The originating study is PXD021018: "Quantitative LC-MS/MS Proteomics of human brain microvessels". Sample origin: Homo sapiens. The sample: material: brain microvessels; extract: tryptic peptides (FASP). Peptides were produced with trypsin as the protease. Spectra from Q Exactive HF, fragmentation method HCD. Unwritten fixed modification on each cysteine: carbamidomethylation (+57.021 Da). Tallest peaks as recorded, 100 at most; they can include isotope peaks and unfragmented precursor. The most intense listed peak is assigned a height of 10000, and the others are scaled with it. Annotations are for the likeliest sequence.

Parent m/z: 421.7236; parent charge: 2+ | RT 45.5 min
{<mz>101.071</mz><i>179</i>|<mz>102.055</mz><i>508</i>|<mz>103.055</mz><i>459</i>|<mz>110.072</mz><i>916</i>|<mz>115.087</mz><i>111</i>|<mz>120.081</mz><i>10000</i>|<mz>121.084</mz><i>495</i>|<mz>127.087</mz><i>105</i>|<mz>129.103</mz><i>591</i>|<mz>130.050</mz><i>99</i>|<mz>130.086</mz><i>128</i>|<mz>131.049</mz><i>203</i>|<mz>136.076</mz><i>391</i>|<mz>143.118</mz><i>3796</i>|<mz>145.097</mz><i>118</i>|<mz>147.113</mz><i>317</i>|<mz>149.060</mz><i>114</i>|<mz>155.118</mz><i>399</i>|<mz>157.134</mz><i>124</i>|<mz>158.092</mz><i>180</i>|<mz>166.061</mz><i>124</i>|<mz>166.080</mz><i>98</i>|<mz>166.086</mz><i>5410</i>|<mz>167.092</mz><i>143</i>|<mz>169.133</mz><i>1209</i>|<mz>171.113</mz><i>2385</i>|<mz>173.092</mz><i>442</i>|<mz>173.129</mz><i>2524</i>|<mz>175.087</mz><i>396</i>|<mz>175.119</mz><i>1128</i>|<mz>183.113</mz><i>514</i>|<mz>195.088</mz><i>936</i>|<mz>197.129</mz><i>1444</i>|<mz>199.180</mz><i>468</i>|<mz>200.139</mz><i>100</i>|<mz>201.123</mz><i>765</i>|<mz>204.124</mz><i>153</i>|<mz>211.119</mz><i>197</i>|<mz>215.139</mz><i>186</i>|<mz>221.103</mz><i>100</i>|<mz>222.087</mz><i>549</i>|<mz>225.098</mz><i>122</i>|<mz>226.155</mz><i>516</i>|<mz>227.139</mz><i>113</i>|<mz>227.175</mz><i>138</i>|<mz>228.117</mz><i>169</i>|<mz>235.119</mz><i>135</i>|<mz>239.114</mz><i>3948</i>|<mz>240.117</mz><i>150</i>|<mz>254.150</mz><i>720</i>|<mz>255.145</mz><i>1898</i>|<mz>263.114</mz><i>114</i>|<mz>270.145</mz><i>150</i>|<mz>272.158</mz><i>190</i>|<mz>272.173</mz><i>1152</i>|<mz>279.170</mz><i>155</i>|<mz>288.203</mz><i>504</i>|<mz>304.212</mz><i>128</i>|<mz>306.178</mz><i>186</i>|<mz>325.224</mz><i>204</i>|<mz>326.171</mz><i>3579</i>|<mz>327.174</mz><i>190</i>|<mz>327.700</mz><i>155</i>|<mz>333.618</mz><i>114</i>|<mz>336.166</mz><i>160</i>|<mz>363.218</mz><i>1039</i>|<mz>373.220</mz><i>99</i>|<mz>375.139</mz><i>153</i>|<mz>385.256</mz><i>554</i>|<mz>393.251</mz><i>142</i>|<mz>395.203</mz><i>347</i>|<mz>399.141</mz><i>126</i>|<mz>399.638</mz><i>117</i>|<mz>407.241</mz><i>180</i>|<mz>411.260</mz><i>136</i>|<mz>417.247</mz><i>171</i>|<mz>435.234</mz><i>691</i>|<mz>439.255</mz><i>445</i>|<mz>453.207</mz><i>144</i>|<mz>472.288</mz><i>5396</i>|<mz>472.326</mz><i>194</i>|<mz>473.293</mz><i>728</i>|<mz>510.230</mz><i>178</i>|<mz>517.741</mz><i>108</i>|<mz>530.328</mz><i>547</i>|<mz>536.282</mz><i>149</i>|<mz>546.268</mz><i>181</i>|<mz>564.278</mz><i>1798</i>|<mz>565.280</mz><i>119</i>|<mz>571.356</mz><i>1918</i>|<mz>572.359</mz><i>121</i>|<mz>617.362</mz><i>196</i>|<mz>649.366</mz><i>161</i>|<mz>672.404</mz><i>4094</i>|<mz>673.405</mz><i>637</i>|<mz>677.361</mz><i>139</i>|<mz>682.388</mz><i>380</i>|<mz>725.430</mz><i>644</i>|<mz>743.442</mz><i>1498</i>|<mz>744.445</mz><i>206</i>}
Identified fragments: y1 +F = 166.086 | y2 +I = 279.170 | b2 +TH = 239.114 | b3 +P = 336.166 | b4 +V = 435.234 | b5 +E = 564.278 | b6 +I = 677.361 | b2-H2O = 221.103 | b5-H2O = 546.268 | a2 = 211.119 | a4 = 407.241 | a5 = 536.282 | a6 = 649.366 | int PVE = 326.171 | int PVEI = 439.255 | E immonium = 102.055 | H immonium = 110.072 | F immonium = 120.081 | F immonium 13C = 121.084 | y1 13C = 167.092 | b2 13C = 240.117 | int PVE 13C = 327.174 | b5 13C = 565.280
Likeliest peptide: THPVEIF
Conf.: 0.95
Matched intensity: 39% | Protein: ATP-dependent RNA helicase DHX15 (DHX15, O43143) | Residues: 316-322 | Precursor neutral mass: 841.433 Da